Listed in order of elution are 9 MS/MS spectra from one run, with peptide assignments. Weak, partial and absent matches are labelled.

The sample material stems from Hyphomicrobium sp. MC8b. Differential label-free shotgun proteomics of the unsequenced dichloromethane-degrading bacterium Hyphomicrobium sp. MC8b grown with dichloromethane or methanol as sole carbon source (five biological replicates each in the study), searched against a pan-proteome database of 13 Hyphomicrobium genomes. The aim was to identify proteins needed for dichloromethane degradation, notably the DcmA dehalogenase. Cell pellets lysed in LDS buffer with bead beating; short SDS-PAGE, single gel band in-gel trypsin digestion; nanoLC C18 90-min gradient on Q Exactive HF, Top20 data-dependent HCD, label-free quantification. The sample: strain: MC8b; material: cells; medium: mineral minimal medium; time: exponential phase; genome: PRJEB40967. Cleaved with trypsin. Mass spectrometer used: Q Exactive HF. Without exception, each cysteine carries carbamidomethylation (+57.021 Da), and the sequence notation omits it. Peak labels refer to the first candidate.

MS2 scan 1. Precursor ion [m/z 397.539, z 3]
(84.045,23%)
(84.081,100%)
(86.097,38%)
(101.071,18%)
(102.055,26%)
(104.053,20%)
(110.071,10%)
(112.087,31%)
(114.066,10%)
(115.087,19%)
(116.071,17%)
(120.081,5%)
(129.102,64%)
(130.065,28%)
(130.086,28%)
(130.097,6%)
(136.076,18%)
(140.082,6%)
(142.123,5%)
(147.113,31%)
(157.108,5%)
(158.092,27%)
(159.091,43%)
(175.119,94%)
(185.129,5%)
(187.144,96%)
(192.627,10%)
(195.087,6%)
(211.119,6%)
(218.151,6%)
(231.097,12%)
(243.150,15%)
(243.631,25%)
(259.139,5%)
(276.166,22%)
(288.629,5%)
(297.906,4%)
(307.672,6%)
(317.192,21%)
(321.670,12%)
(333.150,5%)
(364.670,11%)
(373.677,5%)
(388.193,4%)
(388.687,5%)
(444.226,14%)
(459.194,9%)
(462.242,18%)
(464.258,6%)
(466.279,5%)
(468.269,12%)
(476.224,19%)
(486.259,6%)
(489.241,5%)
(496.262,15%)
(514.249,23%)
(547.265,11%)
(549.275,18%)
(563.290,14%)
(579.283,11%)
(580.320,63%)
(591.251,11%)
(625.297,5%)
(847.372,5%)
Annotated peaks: 84.045 -> imm E-H2O, 102.055 -> imm E, 112.087 -> imm R-NH3, 157.108 -> y1-H2O+, 158.092 -> y1-NH3+, 159.091 -> imm W, 175.119 -> y1+, 192.627 -> b3++, 211.119 -> b2-NH3+, 259.139 -> y2-NH3+, 276.166 -> y2+, 321.670 -> b5++, 462.242 -> y3+, 496.262 -> b4-NH3+, 549.275 -> y4+, 625.297 -> b5-NH3+
Putative IDs:
  ARREESWTR: 90%

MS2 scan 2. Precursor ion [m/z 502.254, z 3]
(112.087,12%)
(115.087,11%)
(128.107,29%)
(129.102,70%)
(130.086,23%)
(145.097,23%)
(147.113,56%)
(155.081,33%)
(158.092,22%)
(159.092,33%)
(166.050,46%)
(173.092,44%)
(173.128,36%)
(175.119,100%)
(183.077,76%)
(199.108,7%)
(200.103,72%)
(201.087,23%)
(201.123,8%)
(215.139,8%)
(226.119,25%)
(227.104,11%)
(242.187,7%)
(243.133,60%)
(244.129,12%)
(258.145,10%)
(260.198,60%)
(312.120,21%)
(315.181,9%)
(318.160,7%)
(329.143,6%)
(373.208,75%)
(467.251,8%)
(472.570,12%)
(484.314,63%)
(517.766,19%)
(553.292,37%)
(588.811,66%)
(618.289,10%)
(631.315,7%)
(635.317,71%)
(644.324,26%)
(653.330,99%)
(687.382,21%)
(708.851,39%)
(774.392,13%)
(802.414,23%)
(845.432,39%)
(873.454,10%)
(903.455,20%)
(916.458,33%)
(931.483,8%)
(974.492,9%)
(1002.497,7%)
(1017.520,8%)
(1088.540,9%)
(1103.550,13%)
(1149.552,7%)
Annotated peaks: 112.087 -> imm R-NH3, 145.097 -> int(AT-CO), 155.081 -> int(AT-H2O), 158.092 -> y1-NH3+, 173.092 -> int(AT), 175.119 -> y1+, 183.077 -> b2-NH3+, 200.103 -> b2+, 201.087 -> int(EA), 226.119 -> int(AAT-H2O), 244.129 -> int(AAT), 312.120 -> b3-NH3+, 318.160 -> y5++, 329.143 -> b3+, 467.251 -> y8++, 517.766 -> y9++, 553.292 -> y10++, 588.811 -> y11++, 618.289 -> y5-NH3+, 635.317 -> y5+, 644.324 -> y12-H2O++, 653.330 -> y12++, 708.851 -> y13-NH3++, 774.392 -> y6-NH3+, 845.432 -> y7-NH3+, 916.458 -> y8-NH3+, 1017.520 -> y9-NH3+, 1088.540 -> y10-NH3+
Putative IDs:
  AQEAATAARPYAER: 99%

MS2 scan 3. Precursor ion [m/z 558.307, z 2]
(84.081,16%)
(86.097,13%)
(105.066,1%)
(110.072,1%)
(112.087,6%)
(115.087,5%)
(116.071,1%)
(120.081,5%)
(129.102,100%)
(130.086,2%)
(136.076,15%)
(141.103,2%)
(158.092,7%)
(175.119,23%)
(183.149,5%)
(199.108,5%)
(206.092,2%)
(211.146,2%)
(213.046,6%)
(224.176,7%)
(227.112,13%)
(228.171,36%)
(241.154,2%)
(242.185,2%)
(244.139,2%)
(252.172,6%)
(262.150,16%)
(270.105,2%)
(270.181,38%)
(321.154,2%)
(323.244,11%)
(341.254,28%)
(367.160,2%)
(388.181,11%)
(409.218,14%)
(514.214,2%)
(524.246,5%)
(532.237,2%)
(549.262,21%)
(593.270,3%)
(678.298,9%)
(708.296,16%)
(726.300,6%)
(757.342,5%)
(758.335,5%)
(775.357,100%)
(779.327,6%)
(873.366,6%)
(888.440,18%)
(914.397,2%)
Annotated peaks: 84.081 -> imm K-NH3, 86.097 -> imm L/I, 112.087 -> imm R-NH3, 158.092 -> y1-NH3+, 175.119 -> y1+, 211.146 -> b2-NH3+, 228.171 -> b2+, 242.185 -> int(KI), 244.139 -> y2-H2O+, 262.150 -> y2+, 323.244 -> b3-H2O+, 341.254 -> b3+, 388.181 -> y7++, 514.214 -> int(PEGTE), 532.237 -> y5-NH3+, 549.262 -> y5+, 678.298 -> y6+, 757.342 -> y7-H2O+, 758.335 -> y7-NH3+, 775.357 -> y7+, 888.440 -> y8+
Putative IDs:
  VKIPEGTESR: 95%
Likely also present: SRFSDDAYR (2+, m/z 558.76): 409.218 -> y3+, 524.246 -> y4+, 593.270 -> b5+, 708.296 -> b6+, 726.300 -> y6+, 779.327 -> b7+, 873.366 -> y7+

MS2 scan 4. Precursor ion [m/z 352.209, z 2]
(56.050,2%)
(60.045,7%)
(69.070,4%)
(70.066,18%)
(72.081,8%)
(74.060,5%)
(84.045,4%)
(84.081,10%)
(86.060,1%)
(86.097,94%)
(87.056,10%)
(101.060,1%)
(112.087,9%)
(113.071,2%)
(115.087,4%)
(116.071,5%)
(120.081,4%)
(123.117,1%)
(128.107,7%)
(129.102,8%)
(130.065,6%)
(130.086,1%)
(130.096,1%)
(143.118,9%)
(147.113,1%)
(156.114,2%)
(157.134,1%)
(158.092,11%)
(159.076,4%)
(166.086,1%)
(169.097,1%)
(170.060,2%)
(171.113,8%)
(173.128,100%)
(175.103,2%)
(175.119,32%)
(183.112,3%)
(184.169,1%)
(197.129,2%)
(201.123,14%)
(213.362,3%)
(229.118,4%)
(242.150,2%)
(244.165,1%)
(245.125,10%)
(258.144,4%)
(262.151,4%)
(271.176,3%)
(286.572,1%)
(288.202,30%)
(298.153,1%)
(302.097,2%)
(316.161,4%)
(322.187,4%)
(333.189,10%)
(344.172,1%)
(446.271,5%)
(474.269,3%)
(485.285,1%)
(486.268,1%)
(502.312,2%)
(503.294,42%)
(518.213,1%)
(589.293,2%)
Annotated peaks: no ion series assigned
Putative IDs: unassigned

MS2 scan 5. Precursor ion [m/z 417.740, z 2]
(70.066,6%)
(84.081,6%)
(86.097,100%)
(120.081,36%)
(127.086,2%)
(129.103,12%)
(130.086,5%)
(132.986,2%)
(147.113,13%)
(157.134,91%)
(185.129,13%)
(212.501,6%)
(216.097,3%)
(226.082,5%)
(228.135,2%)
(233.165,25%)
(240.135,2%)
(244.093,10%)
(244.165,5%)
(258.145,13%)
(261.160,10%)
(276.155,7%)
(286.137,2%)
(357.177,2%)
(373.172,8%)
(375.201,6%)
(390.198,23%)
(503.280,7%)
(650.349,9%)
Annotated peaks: 84.081 -> imm K-NH3, 86.097 -> imm L/I, 120.081 -> imm F, 129.103 -> y1-H2O+, 130.086 -> y1-NH3+, 147.113 -> y1+, 157.134 -> a2+, 185.129 -> b2+, 216.097 -> int(NE-CO), 226.082 -> int(NE-H2O), 228.135 -> int(IN), 233.165 -> int(IF-CO), 244.093 -> int(NE), 258.145 -> y2-H2O+, 261.160 -> int(IF), 276.155 -> y2+, 357.177 -> int(INE), 373.172 -> y3-NH3+, 375.201 -> int(FIN), 390.198 -> y3+, 503.280 -> y4+, 650.349 -> y5+
Putative IDs:
  AIFINEK: 90%

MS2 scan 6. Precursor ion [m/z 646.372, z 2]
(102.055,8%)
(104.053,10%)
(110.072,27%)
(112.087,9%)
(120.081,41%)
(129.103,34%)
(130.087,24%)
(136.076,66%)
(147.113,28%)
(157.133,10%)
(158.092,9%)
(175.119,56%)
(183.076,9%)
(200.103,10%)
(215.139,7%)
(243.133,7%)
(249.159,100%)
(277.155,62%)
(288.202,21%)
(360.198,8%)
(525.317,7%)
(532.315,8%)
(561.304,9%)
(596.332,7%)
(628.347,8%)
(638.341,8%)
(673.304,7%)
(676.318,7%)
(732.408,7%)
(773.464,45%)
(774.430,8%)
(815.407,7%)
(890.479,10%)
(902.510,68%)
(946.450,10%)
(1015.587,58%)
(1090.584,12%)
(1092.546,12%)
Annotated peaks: 102.055 -> imm E, 112.087 -> imm R-NH3, 129.103 -> y1-H2O+, 130.087 -> y1-NH3+, 136.076 -> imm Y, 147.113 -> y1+, 215.139 -> int(IE-CO), 243.133 -> int(IE), 249.159 -> a2+, 277.155 -> b2+, 532.315 -> y4+, 773.464 -> y7+, 902.510 -> y8+, 1015.587 -> y9+
Putative IDs:
  LYIEGALQTRK: 90%

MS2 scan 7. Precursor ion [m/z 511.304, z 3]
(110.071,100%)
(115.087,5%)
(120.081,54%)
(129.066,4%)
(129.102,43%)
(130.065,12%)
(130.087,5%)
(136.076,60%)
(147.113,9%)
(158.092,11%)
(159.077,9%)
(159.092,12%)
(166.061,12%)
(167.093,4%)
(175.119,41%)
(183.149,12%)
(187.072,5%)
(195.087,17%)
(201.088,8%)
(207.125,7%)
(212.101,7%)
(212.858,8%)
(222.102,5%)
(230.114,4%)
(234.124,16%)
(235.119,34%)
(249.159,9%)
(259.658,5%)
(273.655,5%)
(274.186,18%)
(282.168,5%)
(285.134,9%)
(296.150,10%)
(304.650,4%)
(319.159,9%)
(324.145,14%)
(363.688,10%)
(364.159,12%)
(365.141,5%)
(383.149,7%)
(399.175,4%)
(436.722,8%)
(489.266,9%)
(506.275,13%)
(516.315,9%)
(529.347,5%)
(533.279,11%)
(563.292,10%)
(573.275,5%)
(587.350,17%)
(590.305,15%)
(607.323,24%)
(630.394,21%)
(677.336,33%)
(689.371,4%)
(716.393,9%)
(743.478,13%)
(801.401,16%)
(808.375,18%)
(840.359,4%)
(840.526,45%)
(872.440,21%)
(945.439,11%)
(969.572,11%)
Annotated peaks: no ion series assigned
Putative IDs: no confident match

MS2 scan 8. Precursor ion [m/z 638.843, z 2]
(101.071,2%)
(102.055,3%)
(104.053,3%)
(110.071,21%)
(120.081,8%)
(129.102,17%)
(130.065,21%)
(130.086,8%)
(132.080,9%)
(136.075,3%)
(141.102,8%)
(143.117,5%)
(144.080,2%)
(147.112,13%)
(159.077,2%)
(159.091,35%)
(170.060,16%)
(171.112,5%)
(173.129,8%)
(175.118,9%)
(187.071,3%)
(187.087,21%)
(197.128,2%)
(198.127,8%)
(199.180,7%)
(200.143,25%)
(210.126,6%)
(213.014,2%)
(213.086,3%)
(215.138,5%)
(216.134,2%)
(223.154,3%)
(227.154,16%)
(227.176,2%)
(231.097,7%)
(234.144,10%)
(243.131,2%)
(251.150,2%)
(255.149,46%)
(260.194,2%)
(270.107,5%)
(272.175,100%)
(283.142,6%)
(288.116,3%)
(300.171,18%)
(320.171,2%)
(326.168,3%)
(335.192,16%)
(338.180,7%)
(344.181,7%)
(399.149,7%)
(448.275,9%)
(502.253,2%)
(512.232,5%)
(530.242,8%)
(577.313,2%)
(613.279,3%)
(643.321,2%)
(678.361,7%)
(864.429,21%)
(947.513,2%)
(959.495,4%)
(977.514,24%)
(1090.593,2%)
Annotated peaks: no ion series assigned
Putative IDs: unknown

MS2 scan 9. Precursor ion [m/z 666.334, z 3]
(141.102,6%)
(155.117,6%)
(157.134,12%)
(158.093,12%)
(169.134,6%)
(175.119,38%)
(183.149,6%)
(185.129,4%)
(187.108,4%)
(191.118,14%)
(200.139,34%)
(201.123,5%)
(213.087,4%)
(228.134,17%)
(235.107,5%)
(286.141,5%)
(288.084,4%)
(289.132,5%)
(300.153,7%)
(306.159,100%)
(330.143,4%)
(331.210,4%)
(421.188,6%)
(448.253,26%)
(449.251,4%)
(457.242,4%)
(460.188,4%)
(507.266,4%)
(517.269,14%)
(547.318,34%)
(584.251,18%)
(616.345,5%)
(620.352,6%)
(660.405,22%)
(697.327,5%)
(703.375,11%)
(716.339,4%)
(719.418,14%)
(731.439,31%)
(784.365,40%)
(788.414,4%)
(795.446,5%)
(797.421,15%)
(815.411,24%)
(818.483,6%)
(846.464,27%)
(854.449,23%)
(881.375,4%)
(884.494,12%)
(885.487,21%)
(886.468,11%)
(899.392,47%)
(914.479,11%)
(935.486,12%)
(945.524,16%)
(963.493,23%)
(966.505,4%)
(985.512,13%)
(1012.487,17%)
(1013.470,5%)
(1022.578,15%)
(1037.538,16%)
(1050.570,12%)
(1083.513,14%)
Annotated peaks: 158.093 -> y1-NH3+, 175.119 -> y1+, 289.132 -> y2-NH3+, 300.153 -> int(AID), 306.159 -> y2+, 421.188 -> y3+, 584.251 -> y4+, 697.327 -> y5+, 784.365 -> y6+, 815.411 -> b9+, 881.375 -> y7-H2O+, 899.392 -> y7+, 914.479 -> b10+, 985.512 -> b11+, 1012.487 -> y8+, 1083.513 -> y9+
Putative IDs:
  VKGDVGMAGVAIDSIYDMR: 99%
Likely also present: NLANRVEGPVVDALVSSVR (3+, m/z 665.70): 228.134 -> b2+, 448.253 -> y4+, 547.318 -> y5+, 660.405 -> y6+, 731.439 -> y7+, 797.421 -> b7+, 846.464 -> y8+, 854.449 -> b8+, 1050.570 -> b10+